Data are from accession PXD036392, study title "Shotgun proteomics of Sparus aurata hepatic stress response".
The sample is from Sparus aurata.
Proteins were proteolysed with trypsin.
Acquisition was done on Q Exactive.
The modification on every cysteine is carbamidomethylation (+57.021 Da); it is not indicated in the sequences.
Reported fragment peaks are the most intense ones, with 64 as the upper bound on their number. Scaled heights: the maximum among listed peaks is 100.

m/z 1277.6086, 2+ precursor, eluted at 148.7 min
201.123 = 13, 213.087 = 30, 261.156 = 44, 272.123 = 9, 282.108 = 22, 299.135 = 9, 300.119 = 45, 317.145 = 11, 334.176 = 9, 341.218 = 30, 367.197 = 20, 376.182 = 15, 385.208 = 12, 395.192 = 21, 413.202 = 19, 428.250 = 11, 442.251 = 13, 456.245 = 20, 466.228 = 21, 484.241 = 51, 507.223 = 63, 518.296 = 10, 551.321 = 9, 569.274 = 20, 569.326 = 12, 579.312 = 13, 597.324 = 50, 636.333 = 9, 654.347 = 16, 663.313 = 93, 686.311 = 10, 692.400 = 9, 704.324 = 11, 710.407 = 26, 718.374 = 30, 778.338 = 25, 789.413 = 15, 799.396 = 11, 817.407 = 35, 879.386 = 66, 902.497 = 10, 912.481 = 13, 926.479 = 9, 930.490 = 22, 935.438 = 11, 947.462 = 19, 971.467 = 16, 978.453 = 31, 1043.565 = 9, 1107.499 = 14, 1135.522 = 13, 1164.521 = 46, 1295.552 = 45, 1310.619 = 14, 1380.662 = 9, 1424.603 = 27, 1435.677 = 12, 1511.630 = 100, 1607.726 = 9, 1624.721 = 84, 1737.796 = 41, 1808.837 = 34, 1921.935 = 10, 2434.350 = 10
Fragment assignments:
m/z 261.156: y2
m/z 376.182: y3
m/z 507.223: y4
m/z 663.313: y6
m/z 778.338: y7
m/z 879.386: y8
m/z 978.453: y9
m/z 1107.499: y10
m/z 1164.521: y11
m/z 1295.552: y12
m/z 1424.603: y13
m/z 1511.630: y14
m/z 1624.721: y15
m/z 1737.796: y16
m/z 1808.837: y17
m/z 1921.935: y18
m/z 334.176: b3
m/z 817.407: b8
m/z 930.490: b9
m/z 799.396: b8-18
m/z 912.481: b9-18
m/z 789.413: a8
m/z 902.497: a9
m/z 201.123: internal SL
m/z 213.087: internal PD
m/z 272.123: internal DGV
m/z 282.108: internal PDS-18
m/z 300.119: internal PDS
m/z 413.202: internal LPDS
m/z 484.241: internal PDSLA
m/z 597.324: internal PDSLAI
Putative peptide: YGLPDSLAILSEMGEVTDGVMDNK (confidence 99%)
Modified residues: none
Monoisotopic mass: 2553.1979 Da
Share of listed intensity explained: 70%
Protein match: PAT complex subunit CCDC47 (CCDC47, A0A671YGT6)
Precursor neutral mass: 2553.203 Da